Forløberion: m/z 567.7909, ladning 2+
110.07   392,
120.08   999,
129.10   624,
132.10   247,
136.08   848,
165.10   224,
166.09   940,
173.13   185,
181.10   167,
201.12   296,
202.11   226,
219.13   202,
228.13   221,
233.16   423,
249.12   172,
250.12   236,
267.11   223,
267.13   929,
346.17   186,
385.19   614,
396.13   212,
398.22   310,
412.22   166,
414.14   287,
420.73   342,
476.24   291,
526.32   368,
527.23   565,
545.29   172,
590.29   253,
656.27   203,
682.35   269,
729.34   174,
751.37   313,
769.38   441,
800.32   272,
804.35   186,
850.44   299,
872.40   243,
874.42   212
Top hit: FLHFHSVTF (very strong)
Calculated monoisotopic mass: 1133.5658 Da; Mass error: +1.3 ppm; Intensity explained: 54%; Bonds covered: 7 of 8; Measured neutral mass: 1133.567 Da; Order not fixed by the main ion series: F1-L2
Identified fragments: 120.08 -> immonium F, 166.09 -> y1, 267.13 -> y2, 385.19 -> b6++, 769.38 -> b6, 233.16 -> a2, 110.07 -> immonium H, 751.37 -> b6-H2O, 398.22 -> b3, 850.44 -> b7-H2O, 201.12 -> int(VT), 476.24 -> b8-H2O++, 682.35 -> b5, 590.29 -> y5, 874.42 -> y7, 173.13 -> int(VT-CO), 545.29 -> b4, 249.12 -> y2-H2O

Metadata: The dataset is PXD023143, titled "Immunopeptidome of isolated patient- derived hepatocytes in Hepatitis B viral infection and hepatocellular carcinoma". Biological source: Homo sapiens. Sample details: extract: HLA-I bound peptides (immunoprecipitation). Measurement was carried out with no protease digestion. These are HCD spectra acquired on Orbitrap Fusion Lumos.